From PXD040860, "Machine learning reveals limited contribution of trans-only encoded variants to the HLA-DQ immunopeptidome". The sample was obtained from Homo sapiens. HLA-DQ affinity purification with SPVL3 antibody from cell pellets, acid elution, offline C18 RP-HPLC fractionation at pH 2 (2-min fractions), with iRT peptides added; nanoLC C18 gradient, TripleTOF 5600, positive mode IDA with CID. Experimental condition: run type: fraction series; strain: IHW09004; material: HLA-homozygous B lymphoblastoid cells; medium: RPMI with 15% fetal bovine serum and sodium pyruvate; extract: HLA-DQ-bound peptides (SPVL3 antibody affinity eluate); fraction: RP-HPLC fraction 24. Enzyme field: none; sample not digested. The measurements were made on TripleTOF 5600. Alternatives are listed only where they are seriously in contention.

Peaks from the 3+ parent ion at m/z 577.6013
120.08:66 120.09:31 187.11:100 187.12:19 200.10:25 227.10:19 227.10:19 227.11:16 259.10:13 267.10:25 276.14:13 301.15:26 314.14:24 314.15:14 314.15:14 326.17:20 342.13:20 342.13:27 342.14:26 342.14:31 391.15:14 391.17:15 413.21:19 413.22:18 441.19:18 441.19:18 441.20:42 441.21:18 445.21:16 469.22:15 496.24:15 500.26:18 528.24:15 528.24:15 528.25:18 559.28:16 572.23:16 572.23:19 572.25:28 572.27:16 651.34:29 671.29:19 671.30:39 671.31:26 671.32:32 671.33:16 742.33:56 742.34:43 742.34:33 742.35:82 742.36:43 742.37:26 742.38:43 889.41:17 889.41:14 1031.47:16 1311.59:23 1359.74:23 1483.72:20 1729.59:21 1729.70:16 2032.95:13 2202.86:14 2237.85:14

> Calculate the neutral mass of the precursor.
A neutral mass of 1729.782 Da follows from (m/z − 1.00728) × 3.

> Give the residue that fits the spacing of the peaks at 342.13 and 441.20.
The gap equals 99.07 and corresponds to valine (V), which has a residue mass of 99.07.

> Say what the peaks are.
Imm-F (120.08) | y2 (187.11) | y3 (301.15) | a3 (314.14) | int. AQN (314.15) | int. PEV (326.17) | b3 (342.13) | int. FQD (391.17) | a4 (413.21) | int. VAQN (413.22) | b4 (441.20) | b5 (572.23) | b6 (671.31) | b7 (742.34) | b8 (889.41)

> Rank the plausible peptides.
1. DPEVMVAFQDVAQNPA: 0.90

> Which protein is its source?
Putative protein FAM10A5 (ST13P5, Q8NFI4), residues 328 to 343; it is shared, with other genes numbering 1.

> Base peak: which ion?
Peak m/z 187.11 -> y2: the last 2 residues (PA), charge 1+.

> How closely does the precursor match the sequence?
The mass error is -9.3 ppm, as the calculated m/z is 577.6067.